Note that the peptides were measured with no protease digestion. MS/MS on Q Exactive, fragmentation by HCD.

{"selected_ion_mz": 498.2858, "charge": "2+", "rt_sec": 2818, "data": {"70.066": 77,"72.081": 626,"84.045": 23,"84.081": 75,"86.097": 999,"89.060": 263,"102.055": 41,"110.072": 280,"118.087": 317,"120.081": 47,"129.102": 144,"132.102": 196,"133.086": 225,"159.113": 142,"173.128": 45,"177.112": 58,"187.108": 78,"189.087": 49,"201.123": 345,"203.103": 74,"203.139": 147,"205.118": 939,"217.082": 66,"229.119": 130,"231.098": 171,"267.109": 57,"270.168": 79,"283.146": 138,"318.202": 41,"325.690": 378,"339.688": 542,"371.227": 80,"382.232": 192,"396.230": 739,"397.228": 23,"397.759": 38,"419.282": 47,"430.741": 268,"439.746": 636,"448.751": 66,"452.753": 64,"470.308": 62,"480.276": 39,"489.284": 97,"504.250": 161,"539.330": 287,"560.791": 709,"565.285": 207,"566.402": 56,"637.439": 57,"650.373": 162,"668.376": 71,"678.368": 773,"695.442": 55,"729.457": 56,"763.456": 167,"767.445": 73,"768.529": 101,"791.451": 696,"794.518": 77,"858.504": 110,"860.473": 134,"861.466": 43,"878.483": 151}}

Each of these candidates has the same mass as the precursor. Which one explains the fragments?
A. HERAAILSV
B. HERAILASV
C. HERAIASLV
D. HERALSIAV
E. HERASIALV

Best fit: A
Matches among the b and y ions: 14 for A, 9 for B, 9 for C, 6 for D and 6 for E.

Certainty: 99%
Peak assignments:
72.081  Imm-V
84.045  Imm-E-H2O
86.097  Imm-L/I
102.055  Imm-E
110.072  Imm-H
118.087  y1+
173.128  int(LS-CO)
187.108  y2-H2O+
201.123  int(LS)
205.118  y2+
267.109  b2+
283.146  b5++
318.202  y3+
339.688  b6++
396.230  b7++
430.741  b8-H2O++
439.746  b8++
489.284  parent-H2O++
565.285  b5+
650.373  a6+
678.368  b6+
729.457  y7+
763.456  a7+
791.451  b7+
858.504  y8+
860.473  b8-H2O+
861.466  b8-NH3+
878.483  b8+